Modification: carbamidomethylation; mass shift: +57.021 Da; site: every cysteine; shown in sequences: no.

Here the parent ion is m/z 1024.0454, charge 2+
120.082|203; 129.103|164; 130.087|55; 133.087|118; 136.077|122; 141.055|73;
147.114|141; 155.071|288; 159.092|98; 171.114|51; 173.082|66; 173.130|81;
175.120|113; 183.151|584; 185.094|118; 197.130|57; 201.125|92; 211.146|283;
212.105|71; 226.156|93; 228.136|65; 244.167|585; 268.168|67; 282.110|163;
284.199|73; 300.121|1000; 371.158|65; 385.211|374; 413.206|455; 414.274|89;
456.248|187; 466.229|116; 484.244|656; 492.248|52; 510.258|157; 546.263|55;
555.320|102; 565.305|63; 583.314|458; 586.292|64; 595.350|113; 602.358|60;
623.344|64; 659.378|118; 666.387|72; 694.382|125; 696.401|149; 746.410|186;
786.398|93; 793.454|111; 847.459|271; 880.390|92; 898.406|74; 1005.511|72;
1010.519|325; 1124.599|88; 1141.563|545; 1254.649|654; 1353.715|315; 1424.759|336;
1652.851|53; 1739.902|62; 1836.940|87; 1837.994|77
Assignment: PLPSDIAVIMYTSGSTGLPK
Confidence in the match: high
Modified residues: none
Elemental formula: C92H151N21O29S
Calculated mass: 2046.0707 Da
Mass error: +2.7 ppm
Share of listed intensity explained: 74%
Bond coverage: 15 of 19
Species: Homo sapiens
Precursor neutral mass: 2046.076 Da
Order not fixed by the main ion series: P1-L2, S4-D5, S15-T16, G17-L18
Labelled peaks: 147.114 y1+ | 244.167 y2+ | 414.274 y4+ | 602.358 y6+ | 659.378 y7+ | 746.410 y8+ | 847.459 y9+ | 1010.519 y10+ | 1141.563 y11+ | 1254.649 y12+ | 1353.715 y13+ | 1424.759 y14+ | 1739.902 y17+ | 1836.940 y18+ | 211.146 b2+ | 510.258 b5+ | 623.344 b6+ | 694.382 b7+ | 793.454 b8+ | 129.103 y1-H2O+ | 130.087 y1-NH3+ | 226.156 y2-H2O+ | 492.248 b5-H2O+ | 183.151 a2+ | 595.350 a6+ | 666.387 a7+ | 171.114 internal AV | 185.094 internal PS | 268.168 internal GLP | 282.110 internal PSD-H2O | 284.199 internal IAV | 300.121 internal PSD | 413.206 internal LPSD | 484.244 internal PSDIA | 583.314 internal PSDIAV | 136.077 immonium Y

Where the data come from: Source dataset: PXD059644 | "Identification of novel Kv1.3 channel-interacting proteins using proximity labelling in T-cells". The sample analysed here came from Homo sapiens. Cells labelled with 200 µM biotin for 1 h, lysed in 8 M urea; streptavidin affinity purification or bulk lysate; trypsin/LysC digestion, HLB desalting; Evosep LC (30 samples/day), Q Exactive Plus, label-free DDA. Conditions of this sample: strain: Jurkat clone E6-1; material: cells; medium: RPMI-1640 with 10% FBS. Digestion of the proteins employed trypsin. Where isotope peaks gave a fragment's charge, it was converted to its singly charged m/z.